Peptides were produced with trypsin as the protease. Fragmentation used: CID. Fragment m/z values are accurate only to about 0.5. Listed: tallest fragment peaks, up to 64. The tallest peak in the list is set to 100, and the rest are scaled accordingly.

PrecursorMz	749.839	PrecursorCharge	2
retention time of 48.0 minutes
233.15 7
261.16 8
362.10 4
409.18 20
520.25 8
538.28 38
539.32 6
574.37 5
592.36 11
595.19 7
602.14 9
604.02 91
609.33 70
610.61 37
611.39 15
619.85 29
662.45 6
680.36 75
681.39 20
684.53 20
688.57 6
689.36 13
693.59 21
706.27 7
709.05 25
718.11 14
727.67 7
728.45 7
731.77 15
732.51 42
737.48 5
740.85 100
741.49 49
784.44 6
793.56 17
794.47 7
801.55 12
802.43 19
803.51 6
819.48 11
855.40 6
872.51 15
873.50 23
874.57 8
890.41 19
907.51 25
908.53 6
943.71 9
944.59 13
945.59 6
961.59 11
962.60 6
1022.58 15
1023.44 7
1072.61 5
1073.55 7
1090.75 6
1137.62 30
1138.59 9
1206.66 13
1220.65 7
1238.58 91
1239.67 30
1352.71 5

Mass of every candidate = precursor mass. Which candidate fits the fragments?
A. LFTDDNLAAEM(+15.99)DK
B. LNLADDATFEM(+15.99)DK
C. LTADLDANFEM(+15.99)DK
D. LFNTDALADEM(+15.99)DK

Which one? A, LFTDDNLAAEM(+15.99)DK.

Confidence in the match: 0.99
Explained peaks:
233.15,a2
261.16,b2
409.18,y3
520.25,y4-18
538.28,y4
539.32,y4 iso1
574.37,b5-18
592.36,b5
609.33,y5
619.85,y11^2
662.45,y6-18
680.36,y6
681.39,y6 iso1
684.53,y12-18^2
689.36,b6-17
693.59,y12^2
706.27,b6
740.85,prec-18^2
793.56,y7
794.47,y7 iso1
802.43,b7-17
803.51,b7-17 iso1
819.48,b7
872.51,b8-18
873.50,b8-17
874.57,b8-17 iso1
890.41,b8 or y8-17
907.51,y8
908.53,y8 iso1
944.59,b9-17
945.59,b9-17 iso1
961.59,b9
962.60,b9 iso1
1022.58,y9
1023.44,y9 iso1
1072.61,b10-18
1073.55,b10-17
1090.75,b10
1137.62,y10
1138.59,y10 iso1
1238.58,y11
1239.67,y11 iso1
1352.71,b12